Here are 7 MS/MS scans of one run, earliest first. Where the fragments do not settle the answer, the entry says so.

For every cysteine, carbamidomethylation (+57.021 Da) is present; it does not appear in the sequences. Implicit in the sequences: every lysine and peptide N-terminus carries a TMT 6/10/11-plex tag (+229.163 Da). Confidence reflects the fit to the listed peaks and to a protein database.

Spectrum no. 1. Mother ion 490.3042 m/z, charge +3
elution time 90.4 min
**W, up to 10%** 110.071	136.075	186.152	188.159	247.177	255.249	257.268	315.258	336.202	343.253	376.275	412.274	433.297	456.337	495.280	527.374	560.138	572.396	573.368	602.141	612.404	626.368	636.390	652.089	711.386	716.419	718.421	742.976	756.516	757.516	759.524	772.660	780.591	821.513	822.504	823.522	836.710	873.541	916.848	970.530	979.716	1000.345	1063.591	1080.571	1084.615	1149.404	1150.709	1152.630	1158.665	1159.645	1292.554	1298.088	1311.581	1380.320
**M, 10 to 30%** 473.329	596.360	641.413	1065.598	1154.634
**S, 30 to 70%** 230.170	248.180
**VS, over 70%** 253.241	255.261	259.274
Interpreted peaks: none
Candidates, best first: unknown

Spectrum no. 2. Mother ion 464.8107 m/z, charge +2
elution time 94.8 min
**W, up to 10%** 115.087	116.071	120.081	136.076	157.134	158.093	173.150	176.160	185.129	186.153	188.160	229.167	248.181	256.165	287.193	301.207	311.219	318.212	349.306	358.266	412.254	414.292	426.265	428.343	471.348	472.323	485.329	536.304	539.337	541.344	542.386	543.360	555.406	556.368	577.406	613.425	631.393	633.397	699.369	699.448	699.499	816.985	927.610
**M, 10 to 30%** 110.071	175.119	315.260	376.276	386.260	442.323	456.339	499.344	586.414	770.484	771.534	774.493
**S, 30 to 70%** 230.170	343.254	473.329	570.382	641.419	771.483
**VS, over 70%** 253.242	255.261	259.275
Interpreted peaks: y1 +R (175.12) | y5 (543.36) | b1 +G (287.19) | b2 +V (386.26) | b3 +L (499.34) | b4 +A (570.38) | b5 +A (641.42) | y1-NH3 (158.09) | a2 (358.27) | a3 (471.35) | a4 (542.39) | a5 (613.43) | cleaved tag (230.17)
Candidates, best first:
  GVLAAIR (leaning, 65%)

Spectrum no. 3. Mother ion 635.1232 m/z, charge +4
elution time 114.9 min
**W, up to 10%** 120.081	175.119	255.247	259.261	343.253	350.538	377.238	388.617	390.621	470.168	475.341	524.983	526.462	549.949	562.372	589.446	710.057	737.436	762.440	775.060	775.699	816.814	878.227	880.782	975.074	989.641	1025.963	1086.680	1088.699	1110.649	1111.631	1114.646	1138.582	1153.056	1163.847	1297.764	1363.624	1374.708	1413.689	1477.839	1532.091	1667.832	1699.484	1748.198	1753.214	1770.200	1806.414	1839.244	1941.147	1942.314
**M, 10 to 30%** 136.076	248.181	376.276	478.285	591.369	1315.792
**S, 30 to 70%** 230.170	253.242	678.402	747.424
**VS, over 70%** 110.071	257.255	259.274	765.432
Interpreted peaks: y1 +K (376.28) | y2 +V (475.34) | y3 +S (562.37) | b1 +F (377.24) | b2 +T (478.29) | b3 +L (591.37) | b4 +S (678.40) | b5 +S (765.43) | b5-H2O (747.42) | a5 (737.44) | H immonium (110.07) | F immonium (120.08) | Y immonium (136.08) | cleaved tag (230.17)
Candidates, best first:
  FTLSSHYGATPNKLSVK (confident, 98%)
Precursor error: +0.6 ppm; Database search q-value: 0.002; Residues whose order the peaks leave open: H6-L14

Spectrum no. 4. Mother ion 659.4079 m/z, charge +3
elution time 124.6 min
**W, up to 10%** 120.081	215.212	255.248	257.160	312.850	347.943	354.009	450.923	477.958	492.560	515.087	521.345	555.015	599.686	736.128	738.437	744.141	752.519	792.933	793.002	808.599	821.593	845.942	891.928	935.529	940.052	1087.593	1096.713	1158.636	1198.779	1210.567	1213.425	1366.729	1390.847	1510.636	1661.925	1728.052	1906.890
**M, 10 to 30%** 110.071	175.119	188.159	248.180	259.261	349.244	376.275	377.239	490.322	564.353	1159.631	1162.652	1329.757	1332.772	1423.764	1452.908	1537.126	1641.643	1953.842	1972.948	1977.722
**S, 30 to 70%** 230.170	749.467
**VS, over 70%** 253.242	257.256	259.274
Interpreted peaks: y1 +R (175.12) | y7 (749.47) | y9 +GE (935.53) | b1 +F (377.24) | b2 +L (490.32) | b5++ +PPK (521.35) | y2-NH3 (257.16) | y5-NH3 (564.35) | b10-NH3++ (738.44) | a1 (349.24) | F immonium (120.08) | cleaved tag (230.17)
Candidates, best first:
  FLPPKGEPAPPIVR (leaning, 80%)

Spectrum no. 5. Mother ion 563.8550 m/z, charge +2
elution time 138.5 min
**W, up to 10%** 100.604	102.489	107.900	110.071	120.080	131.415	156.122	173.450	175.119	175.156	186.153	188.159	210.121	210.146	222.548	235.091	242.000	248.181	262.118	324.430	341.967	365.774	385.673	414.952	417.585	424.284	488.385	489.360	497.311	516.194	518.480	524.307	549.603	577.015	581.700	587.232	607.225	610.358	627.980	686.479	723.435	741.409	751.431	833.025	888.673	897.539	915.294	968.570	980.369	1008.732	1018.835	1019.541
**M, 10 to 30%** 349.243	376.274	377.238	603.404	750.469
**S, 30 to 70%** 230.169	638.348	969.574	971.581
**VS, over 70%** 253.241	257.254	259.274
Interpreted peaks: none
Candidates, best first: unassigned

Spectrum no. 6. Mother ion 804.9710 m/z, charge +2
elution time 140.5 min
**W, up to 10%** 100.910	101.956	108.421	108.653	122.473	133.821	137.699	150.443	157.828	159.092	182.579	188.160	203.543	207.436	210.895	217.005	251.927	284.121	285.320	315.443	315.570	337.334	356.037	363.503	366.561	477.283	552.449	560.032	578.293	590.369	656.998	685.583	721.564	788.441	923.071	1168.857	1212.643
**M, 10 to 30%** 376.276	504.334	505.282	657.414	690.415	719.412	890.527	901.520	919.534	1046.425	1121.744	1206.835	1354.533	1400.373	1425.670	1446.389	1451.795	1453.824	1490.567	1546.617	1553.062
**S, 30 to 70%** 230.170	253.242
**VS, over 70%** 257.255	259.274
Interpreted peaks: y1 +K (376.28) | y2 +Q (504.33) | y3 +W (690.42) | y5 +SI (890.53) | b3 +TSS (505.28) | b5 +LT (719.41) | b7 +SI (919.53) | b6-H2O (788.44) | b7-H2O (901.52) | a3 (477.28) | W immonium (159.09) | cleaved tag (230.17)
Candidates, best first:
  TSSLTSIWQK (leaning, 75%)

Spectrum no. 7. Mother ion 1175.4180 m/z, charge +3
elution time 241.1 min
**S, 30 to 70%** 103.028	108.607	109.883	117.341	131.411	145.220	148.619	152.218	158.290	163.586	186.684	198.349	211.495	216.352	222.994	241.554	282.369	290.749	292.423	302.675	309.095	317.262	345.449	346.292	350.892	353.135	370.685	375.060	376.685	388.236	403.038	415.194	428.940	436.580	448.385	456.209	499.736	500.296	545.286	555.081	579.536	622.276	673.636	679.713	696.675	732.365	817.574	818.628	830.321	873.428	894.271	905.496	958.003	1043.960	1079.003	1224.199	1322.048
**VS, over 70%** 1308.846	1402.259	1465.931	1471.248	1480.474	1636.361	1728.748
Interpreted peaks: none
Candidates, best first: no peptide assigned

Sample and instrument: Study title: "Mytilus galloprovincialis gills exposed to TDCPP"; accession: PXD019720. The material is from Mytilus galloprovincialis. Sample details: run type: fraction series; material: gills; mixed conditions: control, solvent control (acetone) and TDCPP 10 µg/L at 7 and 28 days; extract: high pH reversed-phase peptide fraction; fraction: fraction 8. Digest: trypsin. Spectra were acquired on LTQ Orbitrap Elite.